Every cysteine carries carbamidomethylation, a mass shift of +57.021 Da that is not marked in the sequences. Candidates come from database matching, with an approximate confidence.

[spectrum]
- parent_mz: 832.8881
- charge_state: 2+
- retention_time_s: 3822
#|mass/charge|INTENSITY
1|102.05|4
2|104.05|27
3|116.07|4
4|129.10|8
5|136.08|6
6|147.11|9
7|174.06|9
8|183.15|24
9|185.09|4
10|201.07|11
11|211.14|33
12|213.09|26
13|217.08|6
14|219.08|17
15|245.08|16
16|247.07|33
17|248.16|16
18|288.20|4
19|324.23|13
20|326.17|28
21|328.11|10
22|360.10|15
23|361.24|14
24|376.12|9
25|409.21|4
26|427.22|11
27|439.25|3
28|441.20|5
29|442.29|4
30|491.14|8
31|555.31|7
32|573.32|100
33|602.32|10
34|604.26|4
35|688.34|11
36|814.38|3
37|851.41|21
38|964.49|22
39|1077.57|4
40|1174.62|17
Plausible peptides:
#1 MDEDPLLYDPDLTK | 99%
Modified residues: none; Monoisotopic mass: 1663.7651 Da; Precursor mass error: -2.1 ppm; Intensity explained: 92%; Backbone bonds with an ion: 11 of 13; Protein match: Benzoyl-CoA reductase, subunit C (HMPREF9195_01437, A0AA87NRR8); Location: 292-305
Marked peaks: 102.05 [imm. E], 104.05 [imm. M], 129.10 [y1-H2O], 136.08 [imm. Y], 147.11 [y1], 183.15 [int(PL-CO)], 185.09 [int(DP-CO)], 211.14 [int(PL)], 213.09 [int(DP)], 217.08 [int(DE-CO)], 219.08 [a2], 245.08 [int(DE)], 247.07 [b2], 248.16 [y2], 324.23 [int(PLL)], 326.17 [int(DPL)], 328.11 [int(DPD)], 360.10 [int(DED)], 361.24 [y3], 376.12 [b3], 427.22 [int(PDLT)], 439.25 [int(DPLL)], 441.20 [int(DPDL)], 491.14 [b4], 555.31 [y5-H2O], 573.32 [y5], 602.32 [int(PLLYD)], 688.34 [y6], 851.41 [y7], 964.49 [y8], 1077.57 [y9], 1174.62 [y10]

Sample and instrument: Recorded for this sample: material: cell pellet. The peptides result from digestion with trypsin. Data acquired on Q Exactive.